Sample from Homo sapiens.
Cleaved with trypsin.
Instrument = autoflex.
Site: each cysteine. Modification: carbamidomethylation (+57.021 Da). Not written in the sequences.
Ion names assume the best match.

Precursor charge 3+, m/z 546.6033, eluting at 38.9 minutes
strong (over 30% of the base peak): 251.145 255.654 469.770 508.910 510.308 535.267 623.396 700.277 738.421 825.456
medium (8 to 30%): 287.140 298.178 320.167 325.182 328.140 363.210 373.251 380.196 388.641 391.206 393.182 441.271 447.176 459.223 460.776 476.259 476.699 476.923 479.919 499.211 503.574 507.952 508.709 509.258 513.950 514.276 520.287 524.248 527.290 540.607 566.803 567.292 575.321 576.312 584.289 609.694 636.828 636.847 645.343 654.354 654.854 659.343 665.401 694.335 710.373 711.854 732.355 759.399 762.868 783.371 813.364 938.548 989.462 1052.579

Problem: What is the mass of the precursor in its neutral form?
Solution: Taking the proton mass 1.00728 off the m/z and then multiplying by 3 gives 1636.788 Da.

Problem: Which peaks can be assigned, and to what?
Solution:
251.145 → b2
255.654 → y4²⁺
320.167 → b3-H3PO4
373.251 → y3
391.206 → b4-H3PO4
459.223 → b9-H3PO4²⁺
460.776 → y8-H2O²⁺
469.770 → y8²⁺
499.211 → b9-H2O²⁺
508.910 → y13³⁺
510.308 → y4
513.950 → precursor-H3PO4³⁺
540.607 → precursor-H2O³⁺
566.803 → y10-NH3²⁺
575.321 → y10²⁺
584.289 → b11-H3PO4²⁺
623.396 → y5
645.343 → y12-H3PO4²⁺
694.335 → y12²⁺
700.277 → b6
732.355 → b13²⁺
738.421 → y6
762.868 → y13²⁺
813.364 → b7
825.456 → y7
938.548 → y8
1052.579 → y9

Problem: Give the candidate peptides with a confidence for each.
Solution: LHS(ph)APNLSDLHVVR [99%]